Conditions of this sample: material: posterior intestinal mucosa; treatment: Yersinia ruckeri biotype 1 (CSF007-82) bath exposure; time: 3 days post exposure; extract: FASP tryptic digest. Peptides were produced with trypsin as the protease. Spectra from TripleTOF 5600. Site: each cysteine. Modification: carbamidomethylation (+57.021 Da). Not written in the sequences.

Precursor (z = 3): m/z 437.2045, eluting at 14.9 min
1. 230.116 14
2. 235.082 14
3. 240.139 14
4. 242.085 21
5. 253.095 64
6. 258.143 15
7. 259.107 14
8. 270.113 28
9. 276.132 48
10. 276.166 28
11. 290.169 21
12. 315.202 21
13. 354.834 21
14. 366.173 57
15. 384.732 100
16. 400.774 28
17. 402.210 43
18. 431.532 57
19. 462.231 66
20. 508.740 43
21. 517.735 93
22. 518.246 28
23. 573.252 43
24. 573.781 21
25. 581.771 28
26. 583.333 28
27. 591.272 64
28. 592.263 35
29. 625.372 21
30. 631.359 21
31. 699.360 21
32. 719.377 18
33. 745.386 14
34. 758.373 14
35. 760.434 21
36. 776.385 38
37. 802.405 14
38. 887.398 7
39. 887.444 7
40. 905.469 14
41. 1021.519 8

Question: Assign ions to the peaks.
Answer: y_2 = 276.17; y_4 = 462.23; y_5 = 591.27; y_6 = 719.38; y_7 = 776.39; y_9^2 = 517.74; y_10^2 = 581.77; b_2 = 276.13; y_5-H2O = 573.25; y_7-H2O = 758.37; y_9-H2O^2 = 508.74; b_2-NH3 = 259.11; b_8-H2O = 887.40; prec-NH3^3 = 431.53; internal KE = 258.14

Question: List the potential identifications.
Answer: FQEEGKEGETR
Probability: 0.99

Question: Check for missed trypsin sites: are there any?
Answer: 1 missed: after K6.